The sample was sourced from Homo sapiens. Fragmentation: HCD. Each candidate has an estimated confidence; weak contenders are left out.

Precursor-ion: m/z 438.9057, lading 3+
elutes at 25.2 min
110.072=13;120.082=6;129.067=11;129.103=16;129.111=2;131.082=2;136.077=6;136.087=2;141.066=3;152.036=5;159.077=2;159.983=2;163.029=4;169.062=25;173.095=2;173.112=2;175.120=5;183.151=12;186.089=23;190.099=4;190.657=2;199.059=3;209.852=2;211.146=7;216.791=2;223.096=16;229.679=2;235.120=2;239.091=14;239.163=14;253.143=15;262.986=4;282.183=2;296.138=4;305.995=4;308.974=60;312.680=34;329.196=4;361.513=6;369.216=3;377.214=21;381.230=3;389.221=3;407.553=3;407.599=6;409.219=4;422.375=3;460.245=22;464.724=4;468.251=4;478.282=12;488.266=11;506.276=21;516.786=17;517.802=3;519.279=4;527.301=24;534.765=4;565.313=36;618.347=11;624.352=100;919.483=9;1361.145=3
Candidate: GQPLASHPPTPGR
Match confidence: 0.99
Mods: none
Calculated monoisotopic mass: 1313.6840 Da
Error: +8.5 ppm
Protein's organism: Homo sapiens
Precursor neutral mass: 1313.695 Da
Stretches of unproven order: G1-Q2, A5-H7, P9-T10, P11-G12
Peak labels: y1 175.120, y3 329.196, y5 527.301, y6 624.352, y6(2+) 312.680, y9 919.483, y9(2+) 460.245, y10(2+) 516.786, y11(2+) 565.313, y11(3+) 377.214, b2 186.089, b2-NH3 169.062, internal AS-CO 131.082, internal AS-H2O 141.066, internal AS 159.077, internal PL-CO 183.151, internal PL 211.146, internal HP 235.120, internal PLA 282.183, internal ASH 296.138, internal PLAS 369.216, internal PLASH 506.276, imm(H) 110.072